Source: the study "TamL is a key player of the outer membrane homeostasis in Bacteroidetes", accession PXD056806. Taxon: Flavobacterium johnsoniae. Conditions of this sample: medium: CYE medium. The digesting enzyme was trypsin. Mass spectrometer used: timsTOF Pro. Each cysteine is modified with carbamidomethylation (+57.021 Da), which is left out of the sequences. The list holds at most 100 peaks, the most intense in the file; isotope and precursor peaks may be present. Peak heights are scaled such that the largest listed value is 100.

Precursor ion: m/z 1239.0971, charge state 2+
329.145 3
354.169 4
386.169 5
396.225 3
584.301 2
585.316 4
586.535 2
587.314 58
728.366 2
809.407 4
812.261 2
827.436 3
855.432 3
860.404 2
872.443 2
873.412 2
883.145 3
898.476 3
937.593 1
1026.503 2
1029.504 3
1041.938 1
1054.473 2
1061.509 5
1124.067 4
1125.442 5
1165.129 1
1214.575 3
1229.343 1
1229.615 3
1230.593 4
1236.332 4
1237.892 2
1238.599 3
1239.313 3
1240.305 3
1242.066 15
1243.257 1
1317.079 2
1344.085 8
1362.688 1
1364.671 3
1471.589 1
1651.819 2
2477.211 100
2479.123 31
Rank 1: AAVDAGVGSVMASFNEVDGIPATGNK, probability 60%
Neutral mass: 2476.180 Da
Marked peaks: 587.31: y6+; 872.44: y9+; 584.30: b7+; 728.37: b9+; 827.44: b10+; 1029.50: b12+; 855.43: y9-NH3+; 809.41: b10-H2O+; 1230.59: p-NH3++; 2477.21: p+